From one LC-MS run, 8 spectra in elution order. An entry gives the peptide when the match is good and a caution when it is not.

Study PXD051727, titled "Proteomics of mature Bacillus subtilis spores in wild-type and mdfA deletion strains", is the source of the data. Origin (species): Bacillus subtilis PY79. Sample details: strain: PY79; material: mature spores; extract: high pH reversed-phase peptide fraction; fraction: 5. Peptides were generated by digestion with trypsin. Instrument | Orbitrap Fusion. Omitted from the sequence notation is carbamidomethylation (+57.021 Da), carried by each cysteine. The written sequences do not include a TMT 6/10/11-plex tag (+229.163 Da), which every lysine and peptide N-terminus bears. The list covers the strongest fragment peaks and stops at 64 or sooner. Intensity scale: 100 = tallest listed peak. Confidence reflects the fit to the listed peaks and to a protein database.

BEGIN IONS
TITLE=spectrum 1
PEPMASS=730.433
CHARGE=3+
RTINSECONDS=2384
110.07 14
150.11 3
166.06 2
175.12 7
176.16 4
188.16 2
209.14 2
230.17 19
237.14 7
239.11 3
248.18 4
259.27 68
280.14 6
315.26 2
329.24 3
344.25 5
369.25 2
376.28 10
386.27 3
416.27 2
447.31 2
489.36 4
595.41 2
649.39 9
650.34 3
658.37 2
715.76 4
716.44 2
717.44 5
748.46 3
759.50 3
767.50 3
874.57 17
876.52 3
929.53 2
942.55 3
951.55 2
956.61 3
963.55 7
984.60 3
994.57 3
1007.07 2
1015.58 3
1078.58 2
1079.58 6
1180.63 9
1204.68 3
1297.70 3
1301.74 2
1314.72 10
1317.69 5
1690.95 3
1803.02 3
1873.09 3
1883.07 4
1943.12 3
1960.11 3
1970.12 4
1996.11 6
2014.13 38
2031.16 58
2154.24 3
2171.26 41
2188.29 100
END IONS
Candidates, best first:
1. RILTAAEQSDKQTIR isolated at M+1 | about even
Neutral mass: 2188.277 Da (M+1 peak)
Matched peaks: y1+ = 175.12 | tag ion = 230.17 | b1+ = 386.27 | b3-NH3+ = 595.41 | y9-H2O++ = 658.37 | b5-NH3+ = 767.50 | y5+ = 874.57 | a7+ = 956.61 | b7+ = 984.60 | y8+ = 1204.68 | b10-NH3+ = 1297.70 | b10+ = 1314.72 | y14+ = 1803.02 | b13-H2O+ = 1883.07 | parent+ = 2188.29

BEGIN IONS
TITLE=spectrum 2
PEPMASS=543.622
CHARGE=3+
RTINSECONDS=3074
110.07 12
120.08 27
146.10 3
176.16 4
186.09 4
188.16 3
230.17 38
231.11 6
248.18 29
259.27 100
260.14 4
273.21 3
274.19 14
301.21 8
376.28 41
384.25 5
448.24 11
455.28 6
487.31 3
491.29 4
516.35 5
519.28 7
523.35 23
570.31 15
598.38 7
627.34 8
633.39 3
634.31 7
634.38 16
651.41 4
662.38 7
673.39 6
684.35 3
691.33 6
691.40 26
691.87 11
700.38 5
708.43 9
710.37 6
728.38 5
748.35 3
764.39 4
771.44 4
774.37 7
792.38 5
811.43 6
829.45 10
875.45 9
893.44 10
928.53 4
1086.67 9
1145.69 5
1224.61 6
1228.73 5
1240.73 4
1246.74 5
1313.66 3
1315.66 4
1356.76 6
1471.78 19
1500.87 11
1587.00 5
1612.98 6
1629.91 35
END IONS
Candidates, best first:
1. AM(ox)AN(-nh3)GTFGQFK | more likely than not
Neutral mass: 1627.844 Da
Matched peaks: Imm-F = 120.08 | tag ion = 230.17 | a1+ = 273.21 | b1+ = 301.21 | y1+ = 376.28 | b2-CH4SO+ = 384.25 | b2+ = 448.24 | b3-CH4SO+ = 455.28 | a3+ = 491.29 | b3+ = 519.28 | y2+ = 523.35 | y3-H2O+ = 633.39 | y3-NH3+ = 634.38 | y3+ = 651.41 | y4-NH3+ = 691.40 | y4+ = 708.43 | b6-CH4SO+ = 710.37 | b6+ = 774.37

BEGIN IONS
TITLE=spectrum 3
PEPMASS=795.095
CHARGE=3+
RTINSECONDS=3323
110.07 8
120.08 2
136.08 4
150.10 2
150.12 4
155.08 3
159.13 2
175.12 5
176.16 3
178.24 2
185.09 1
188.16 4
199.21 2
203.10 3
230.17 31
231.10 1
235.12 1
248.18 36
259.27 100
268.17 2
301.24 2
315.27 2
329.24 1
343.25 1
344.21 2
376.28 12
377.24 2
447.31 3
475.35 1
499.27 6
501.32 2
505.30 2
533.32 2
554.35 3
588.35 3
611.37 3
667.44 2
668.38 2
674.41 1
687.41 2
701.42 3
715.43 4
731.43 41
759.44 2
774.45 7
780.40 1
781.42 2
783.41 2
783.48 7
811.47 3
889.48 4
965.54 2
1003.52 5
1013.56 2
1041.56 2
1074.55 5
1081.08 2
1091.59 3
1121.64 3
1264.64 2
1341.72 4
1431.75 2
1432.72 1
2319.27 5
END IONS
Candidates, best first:
1. TEPFSLHPGLANDSVSGGVIR isolated at M+1 | highly likely
Modifications: only the fixed ones | Monoisotopic mass: 2381.2542 Da | Species: Bacillus subtilis | Neutral mass: 2382.263 Da (M+1 peak)
Matched peaks: Imm-H = 110.07 | Imm-F = 120.08 | y1+ = 175.12 | tag ion = 230.17 | y7++ = 344.21 | y5+ = 501.32 | y6+ = 588.35 | y7+ = 687.41 | y8+ = 774.45 | y9+ = 889.48 | y10+ = 1003.52 | a7+ = 1013.56 | b7+ = 1041.56 | y11+ = 1074.55 | y14+ = 1341.72

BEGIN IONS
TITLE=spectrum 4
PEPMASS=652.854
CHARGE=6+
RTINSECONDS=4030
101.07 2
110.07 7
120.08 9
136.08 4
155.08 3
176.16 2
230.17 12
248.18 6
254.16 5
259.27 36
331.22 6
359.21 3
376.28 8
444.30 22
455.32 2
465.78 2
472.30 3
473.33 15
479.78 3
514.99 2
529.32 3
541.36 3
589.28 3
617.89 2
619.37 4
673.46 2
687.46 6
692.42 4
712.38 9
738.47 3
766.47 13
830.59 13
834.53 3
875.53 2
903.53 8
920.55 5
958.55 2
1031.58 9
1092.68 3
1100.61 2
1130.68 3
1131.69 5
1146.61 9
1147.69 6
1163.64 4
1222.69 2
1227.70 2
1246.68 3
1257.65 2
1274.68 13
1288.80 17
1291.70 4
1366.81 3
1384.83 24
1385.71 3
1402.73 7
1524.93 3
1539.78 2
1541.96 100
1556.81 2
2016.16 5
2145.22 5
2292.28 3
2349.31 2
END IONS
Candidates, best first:
1. TLPPQHQN(deam)QQPGFEYLM(ox)DPRPVFDKPK | highly likely
Modifications: deamidation on N8 and oxidation on M17 | Monoisotopic mass: 3911.0649 Da | Species: Bacillus subtilis | Neutral mass: 3911.080 Da
Matched peaks: Imm-Q = 101.07 | Imm-H = 110.07 | Imm-F = 120.08 | Imm-Y = 136.08 | int(PG) = 155.08 | tag ion = 230.17 | int(PR) = 254.16 | b1+ = 331.22 | y1+ = 376.28 | b2+ = 444.30 | y2-H2O+ = 455.32 | y2+ = 473.33 | b3+ = 541.36 | int(PRPVFD) = 712.38 | a5+ = 738.47 | b5+ = 766.47 | y3+ = 830.59 | a6+ = 875.53 | b6+ = 903.53 | b7+ = 1031.58 | y5+ = 1092.68 | b8+ = 1146.61 | y17-H2O++ = 1246.68 | b9-NH3+ = 1257.65 | b9+ = 1274.68 | y7+ = 1288.80 | b10-NH3+ = 1385.71 | b10+ = 1402.73 | y9-NH3+ = 1524.93 | b12-NH3+ = 1539.78 | y9+ = 1541.96 | b12+ = 1556.81 | y13-CH4SO+ = 2016.16 | y14-CH4SO+ = 2145.22 | y15-CH4SO+ = 2292.28 | y16-CH4SO+ = 2349.31

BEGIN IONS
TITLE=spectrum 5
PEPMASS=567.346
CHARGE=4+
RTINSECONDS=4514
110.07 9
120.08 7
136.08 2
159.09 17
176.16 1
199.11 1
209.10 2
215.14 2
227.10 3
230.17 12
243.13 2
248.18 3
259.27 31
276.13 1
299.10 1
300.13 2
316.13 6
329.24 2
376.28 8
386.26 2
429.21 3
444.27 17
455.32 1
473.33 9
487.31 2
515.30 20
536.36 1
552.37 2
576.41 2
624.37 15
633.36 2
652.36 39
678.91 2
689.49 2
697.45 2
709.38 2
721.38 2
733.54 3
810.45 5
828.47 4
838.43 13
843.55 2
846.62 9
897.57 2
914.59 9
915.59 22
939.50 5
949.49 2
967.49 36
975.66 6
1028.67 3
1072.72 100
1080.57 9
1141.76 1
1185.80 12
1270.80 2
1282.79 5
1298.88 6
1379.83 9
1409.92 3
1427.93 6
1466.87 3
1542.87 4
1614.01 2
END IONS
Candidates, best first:
1. VDAHWELIPEIKK isolated at M+1 | almost certain
Modifications: only the fixed ones | Monoisotopic mass: 2264.3501 Da | Species: Bacillus subtilis | Neutral mass: 2265.355 Da (M+1 peak)
Matched peaks: Imm-H = 110.07 | Imm-W = 159.09 | int(PE-CO) = 199.11 | int(AH) = 209.10 | int(EL-CO) = 215.14 | int(PE) = 227.10 | tag ion = 230.17 | int(EL) = 243.13 | int(WE) = 316.13 | b1+ = 329.24 | y1+ = 376.28 | int(WEL) = 429.21 | b2+ = 444.27 | a3+ = 487.31 | b3+ = 515.30 | a4+ = 624.37 | b4+ = 652.36 | int(PEIK) = 697.45 | y2+ = 733.54 | y3+ = 846.62 | b6+ = 967.49 | y4+ = 975.66 | y5+ = 1072.72 | b7+ = 1080.57 | y6+ = 1185.80 | y7+ = 1298.88 | y8-H2O+ = 1409.92 | y8+ = 1427.93 | y9+ = 1614.01

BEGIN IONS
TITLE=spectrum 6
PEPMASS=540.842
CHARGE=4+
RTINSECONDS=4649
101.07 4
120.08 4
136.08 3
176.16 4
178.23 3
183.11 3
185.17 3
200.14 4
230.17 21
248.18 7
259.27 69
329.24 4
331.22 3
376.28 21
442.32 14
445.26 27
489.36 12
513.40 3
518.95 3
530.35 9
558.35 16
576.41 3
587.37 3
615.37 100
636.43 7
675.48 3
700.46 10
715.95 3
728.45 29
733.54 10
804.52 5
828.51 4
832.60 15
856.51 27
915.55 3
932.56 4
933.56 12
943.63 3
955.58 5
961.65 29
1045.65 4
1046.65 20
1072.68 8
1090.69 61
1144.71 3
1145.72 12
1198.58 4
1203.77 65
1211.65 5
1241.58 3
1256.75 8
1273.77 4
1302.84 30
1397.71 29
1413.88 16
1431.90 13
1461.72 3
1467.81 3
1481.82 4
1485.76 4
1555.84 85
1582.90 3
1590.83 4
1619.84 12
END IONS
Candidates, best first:
1. TNLGIQVIEEVKK isolated at M+2 | almost certain
Modifications: only the fixed ones | Monoisotopic mass: 2157.3341 Da | Species: Bacillus subtilis | Neutral mass: 2159.339 Da (M+2 peak)
Matched peaks: Imm-Q = 101.07 | tag ion = 230.17 | b1+ = 331.22 | y1+ = 376.28 | b2+ = 445.26 | a3+ = 530.35 | b3+ = 558.35 | a4+ = 587.37 | b4+ = 615.37 | a5+ = 700.46 | y8++ = 715.95 | b5+ = 728.45 | y2+ = 733.54 | a6+ = 828.51 | y3+ = 832.60 | b6+ = 856.51 | y4-H2O+ = 943.63 | b7+ = 955.58 | y4+ = 961.65 | y5-H2O+ = 1072.68 | y5+ = 1090.69 | y6+ = 1203.77 | y7+ = 1302.84 | y8-NH3+ = 1413.88

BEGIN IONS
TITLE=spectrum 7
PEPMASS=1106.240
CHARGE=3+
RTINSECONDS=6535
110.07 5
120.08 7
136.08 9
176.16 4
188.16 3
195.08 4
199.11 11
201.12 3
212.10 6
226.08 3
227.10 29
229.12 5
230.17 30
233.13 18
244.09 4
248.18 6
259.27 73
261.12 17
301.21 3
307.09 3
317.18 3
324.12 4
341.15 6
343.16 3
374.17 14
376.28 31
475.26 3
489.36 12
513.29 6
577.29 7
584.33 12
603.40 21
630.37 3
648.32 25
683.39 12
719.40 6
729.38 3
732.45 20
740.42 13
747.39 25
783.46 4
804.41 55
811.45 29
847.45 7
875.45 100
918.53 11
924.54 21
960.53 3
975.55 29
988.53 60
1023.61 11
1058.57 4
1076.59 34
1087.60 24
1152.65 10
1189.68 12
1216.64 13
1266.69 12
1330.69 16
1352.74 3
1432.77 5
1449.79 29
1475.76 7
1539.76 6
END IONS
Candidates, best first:
1. AM(ox)EAVGAIVENPEFYPYLTGWENLK isolated at M+1 | almost certain
Modifications: oxidation on M2 | Monoisotopic mass: 3314.6939 Da | Species: Bacillus subtilis | Neutral mass: 3315.698 Da (M+1 peak)
Matched peaks: Imm-F = 120.08 | Imm-Y = 136.08 | int(PE-CO) = 199.11 | int(VE-CO) = 201.12 | int(NP) = 212.10 | int(EN-H2O) = 226.08 | int(PE) = 227.10 | int(VE) = 229.12 | tag ion = 230.17 | int(YP-CO) = 233.13 | int(EN) = 244.09 | int(YP) = 261.12 | b1+ = 301.21 | int(ENP) = 341.15 | int(VEN) = 343.16 | int(PEF) = 374.17 | y1+ = 376.28 | int(PYLT) = 475.26 | y2+ = 489.36 | b3-CH4SO+ = 513.29 | b3+ = 577.29 | b4-CH4SO+ = 584.33 | y3+ = 603.40 | b4+ = 648.32 | b5-CH4SO+ = 683.39 | a5+ = 719.40 | b5-H2O+ = 729.38 | y4+ = 732.45 | b6-CH4SO+ = 740.42 | b5+ = 747.39 | b6+ = 804.41 | b7-CH4SO+ = 811.45 | a7+ = 847.45 | b7+ = 875.45 | y5+ = 918.53 | b8-CH4SO+ = 924.54 | a8+ = 960.53 | y6+ = 975.55 | b8+ = 988.53 | b9-CH4SO+ = 1023.61 | y7+ = 1076.59 | b9+ = 1087.60 | b10-CH4SO+ = 1152.65 | y8+ = 1189.68 | b10+ = 1216.64 | b11-CH4SO+ = 1266.69 | b11+ = 1330.69 | y9+ = 1352.74 | y10-NH3+ = 1432.77 | y10+ = 1449.79 | b13-NH3+ = 1539.76

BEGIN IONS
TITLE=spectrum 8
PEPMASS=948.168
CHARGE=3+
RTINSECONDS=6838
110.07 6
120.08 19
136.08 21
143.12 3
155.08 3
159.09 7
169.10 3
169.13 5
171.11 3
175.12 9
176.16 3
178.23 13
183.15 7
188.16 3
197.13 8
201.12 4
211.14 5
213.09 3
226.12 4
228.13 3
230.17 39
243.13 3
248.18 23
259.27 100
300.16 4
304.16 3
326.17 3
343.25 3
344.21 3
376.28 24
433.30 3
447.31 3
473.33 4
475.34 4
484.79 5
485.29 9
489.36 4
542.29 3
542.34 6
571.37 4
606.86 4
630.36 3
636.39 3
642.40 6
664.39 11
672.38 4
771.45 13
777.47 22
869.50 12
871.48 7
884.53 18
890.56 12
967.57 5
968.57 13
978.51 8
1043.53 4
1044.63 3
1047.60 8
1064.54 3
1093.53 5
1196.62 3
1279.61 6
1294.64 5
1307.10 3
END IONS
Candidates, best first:
1. LSSFLITANGSEIWDSNFNLVER isolated at M+1 | more likely than not
2. LSSFLITAN(deam)GSEIWDSNFNLVER | less likely
A deamidated peptide is hard to tell from a heavier isotope of the unmodified one.
Species: Bacillus subtilis | Neutral mass: 2841.482 Da (M+1 peak)
Matched peaks under the best match: Imm-F = 120.08 | Imm-W = 159.09 | y1+ = 175.12 | tag ion = 230.17 | y2+ = 304.16 | b1+ = 343.25 | y5+ = 630.36 | b4+ = 664.39 | b5+ = 777.47 | b6+ = 890.56 | y8+ = 978.51 | b8-H2O+ = 1044.63 | y9+ = 1093.53 | y10+ = 1279.61